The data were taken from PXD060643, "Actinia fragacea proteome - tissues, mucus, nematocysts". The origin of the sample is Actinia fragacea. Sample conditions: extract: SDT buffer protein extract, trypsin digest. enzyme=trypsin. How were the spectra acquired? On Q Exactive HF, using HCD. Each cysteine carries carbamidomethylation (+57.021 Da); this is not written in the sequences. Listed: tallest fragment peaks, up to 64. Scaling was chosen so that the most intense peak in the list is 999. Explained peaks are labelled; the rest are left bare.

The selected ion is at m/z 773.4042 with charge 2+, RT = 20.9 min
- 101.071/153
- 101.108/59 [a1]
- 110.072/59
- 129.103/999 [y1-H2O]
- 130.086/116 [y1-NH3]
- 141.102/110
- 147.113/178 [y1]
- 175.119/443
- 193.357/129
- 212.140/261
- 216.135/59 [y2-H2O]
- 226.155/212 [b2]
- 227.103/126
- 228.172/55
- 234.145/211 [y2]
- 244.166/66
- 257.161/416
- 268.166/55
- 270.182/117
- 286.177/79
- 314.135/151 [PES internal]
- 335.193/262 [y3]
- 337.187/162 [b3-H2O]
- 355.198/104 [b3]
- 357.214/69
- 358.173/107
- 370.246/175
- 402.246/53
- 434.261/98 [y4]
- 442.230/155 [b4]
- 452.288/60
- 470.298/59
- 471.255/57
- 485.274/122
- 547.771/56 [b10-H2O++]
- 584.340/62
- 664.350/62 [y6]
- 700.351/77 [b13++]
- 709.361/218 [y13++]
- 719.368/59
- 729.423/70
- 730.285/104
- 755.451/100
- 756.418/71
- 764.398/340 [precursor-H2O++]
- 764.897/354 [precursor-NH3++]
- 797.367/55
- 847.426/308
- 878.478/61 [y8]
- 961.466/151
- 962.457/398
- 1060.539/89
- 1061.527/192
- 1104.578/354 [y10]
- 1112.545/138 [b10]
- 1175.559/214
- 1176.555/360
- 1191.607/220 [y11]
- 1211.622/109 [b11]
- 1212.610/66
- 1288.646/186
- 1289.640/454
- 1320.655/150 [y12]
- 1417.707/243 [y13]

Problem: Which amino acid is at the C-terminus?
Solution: K, lysine.

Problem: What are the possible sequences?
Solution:
- KPESPEITTEVTSK (near certain, 99%)

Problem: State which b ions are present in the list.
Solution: b2, b3, b4, b10, b11 and b13.

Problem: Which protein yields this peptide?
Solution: Protein disulfide-isomerase (LOC116295368, A0A6P8I2E5, Actinia tenebrosa), residues 325 to 338.

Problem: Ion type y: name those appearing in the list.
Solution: y1, y2, y3, y4, y6, y8, y10, y11, y12 and y13.

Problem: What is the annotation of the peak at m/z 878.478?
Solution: m/z 878.478: y8, the last 8 residues (ITTEVTSK), charge 1+.